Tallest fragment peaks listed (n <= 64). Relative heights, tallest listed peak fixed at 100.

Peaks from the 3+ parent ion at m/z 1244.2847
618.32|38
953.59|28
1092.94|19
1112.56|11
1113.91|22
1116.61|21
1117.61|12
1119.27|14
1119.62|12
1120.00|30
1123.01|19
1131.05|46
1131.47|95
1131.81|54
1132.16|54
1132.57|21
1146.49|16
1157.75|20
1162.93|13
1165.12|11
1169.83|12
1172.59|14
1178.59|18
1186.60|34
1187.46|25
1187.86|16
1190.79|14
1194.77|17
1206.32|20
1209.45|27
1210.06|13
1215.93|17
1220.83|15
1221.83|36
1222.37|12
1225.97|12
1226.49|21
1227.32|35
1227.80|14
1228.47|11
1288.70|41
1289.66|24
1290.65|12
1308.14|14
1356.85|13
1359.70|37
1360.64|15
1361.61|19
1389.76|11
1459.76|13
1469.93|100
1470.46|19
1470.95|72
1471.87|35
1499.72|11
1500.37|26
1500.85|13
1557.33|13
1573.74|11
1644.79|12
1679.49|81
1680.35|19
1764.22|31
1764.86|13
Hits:
1. IFLPDGLLDRSEIPEYLN(deam)GEVAGDYGYDPFGLGK (0.70)
Observed mass: 3729.832 Da
Fragment annotation: 618.32 [y6] | 953.59 [y9] | 1116.61 [y10] | 1117.61 [y10 M+1] | 1120.00 [y31+++] | 1131.47 [y21++] | 1157.75 [y32+++] | 1186.60 [b21++] | 1222.37 [b22++] | 1227.80 [b11] | 1288.70 [y12] | 1289.66 [y12 M+1] | 1308.14 [b24++] | 1356.85 [b12] | 1359.70 [y13] | 1360.64 [y13 M+1] | 1389.76 [b25++] | 1469.93 [b13] | 1499.72 [b27++] | 1557.33 [b28++] | 1573.74 [y29++] | 1644.79 [y16] | 1679.49 [y31++ or b30++] | 1764.22 [b32++]

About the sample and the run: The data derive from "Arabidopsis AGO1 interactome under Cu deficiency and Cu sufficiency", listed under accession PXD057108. The material is from Arabidopsis thaliana. The sample: strain: Col-0; material: seedlings; time: 12 days growth; extract: Strep-Tactin affinity purification of TST-AGO1 complexes. Protein digestion was performed with trypsin. Fragmentation by CID; spectra measured on Orbitrap Fusion. Fragment m/z values are accurate only to about 0.5.